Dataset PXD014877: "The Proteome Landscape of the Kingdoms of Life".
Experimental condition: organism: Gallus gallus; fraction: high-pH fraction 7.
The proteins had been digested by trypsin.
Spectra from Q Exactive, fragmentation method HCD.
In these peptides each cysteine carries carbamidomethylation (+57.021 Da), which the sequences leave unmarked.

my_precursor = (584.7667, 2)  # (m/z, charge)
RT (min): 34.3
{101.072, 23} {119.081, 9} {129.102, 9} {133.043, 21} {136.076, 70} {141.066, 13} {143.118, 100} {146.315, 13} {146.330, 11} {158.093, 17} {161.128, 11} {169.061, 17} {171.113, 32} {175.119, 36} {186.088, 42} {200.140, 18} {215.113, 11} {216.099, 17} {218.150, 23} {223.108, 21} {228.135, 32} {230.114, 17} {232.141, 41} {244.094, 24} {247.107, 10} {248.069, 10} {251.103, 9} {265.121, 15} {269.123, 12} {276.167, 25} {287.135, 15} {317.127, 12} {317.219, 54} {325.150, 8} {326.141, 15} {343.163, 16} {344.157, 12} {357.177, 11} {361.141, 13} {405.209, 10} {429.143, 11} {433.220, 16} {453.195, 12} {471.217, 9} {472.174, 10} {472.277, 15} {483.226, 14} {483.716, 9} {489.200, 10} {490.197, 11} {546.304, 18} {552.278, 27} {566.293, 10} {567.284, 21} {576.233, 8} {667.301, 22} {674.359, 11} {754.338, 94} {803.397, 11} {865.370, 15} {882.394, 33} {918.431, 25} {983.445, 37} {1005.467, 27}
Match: ANTQSDFETR
ID confidence: 0.99
Next best: nothing close
Chemical formula: C47H73N15O20 | Calculated mass: 1167.5156 Da | Precursor mass error: +2.8 ppm | Matched intensity: 34% | Bond coverage: 8 of 9 | Observed mass: 1167.519 Da | Residues the ladder does not order: A1-N2
Peak identities: immonium Q at 101.072, a2 at 158.093, b2-NH3 at 169.061, y1 at 175.119, b2 at 186.088, b3-H2O at 269.123, y2 at 276.167, b3 at 287.135, y5-H2O++ at 325.150, int. NTQ at 344.157, y3 at 405.209, y8-NH3++ at 483.716, y4 at 552.278, y5 at 667.301, y6 at 754.338, y7-NH3 at 865.370, y7 at 882.394, y8 at 983.445